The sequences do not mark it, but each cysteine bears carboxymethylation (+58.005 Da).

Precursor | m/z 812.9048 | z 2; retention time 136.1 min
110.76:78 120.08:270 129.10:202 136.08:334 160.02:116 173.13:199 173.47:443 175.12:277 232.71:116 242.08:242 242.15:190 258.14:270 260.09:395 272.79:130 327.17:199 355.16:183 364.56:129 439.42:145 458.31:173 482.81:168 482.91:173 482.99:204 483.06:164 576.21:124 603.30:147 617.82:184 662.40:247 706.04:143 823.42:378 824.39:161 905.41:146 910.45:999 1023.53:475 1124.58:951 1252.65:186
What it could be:
1. DGSLQTLSCGFGILR - confident, 99%
Chemical formula: C69H113N19O24S | Mass error: +1.5 ppm | Bond coverage: 9 of 14 | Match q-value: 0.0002 | Residues the ladder does not order: D1-S3, G10-F11, G12-L14
Fragment matches: 120.08 [Imm-F], 175.12 [y1], 242.08 [b3-H2O], 242.15 [int(LQ)], 258.14 [int(GSL)], 260.09 [b3], 355.16 [b4-H2O], 458.31 [y4], 617.82 [y11-H2O++], 662.40 [y6], 823.42 [y7], 910.45 [y8], 1023.53 [y9], 1124.58 [y10], 1252.65 [y11]

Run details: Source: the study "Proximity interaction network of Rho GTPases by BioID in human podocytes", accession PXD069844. Organism of origin: Homo sapiens. Sample conditions: material: immortalized podocytes, streptavidin pulldown; treatment: BioID bait Rac1; genotype: nucleotide-free mutant. The proteins had been digested by trypsin. Acquisition instrument: Orbitrap Fusion.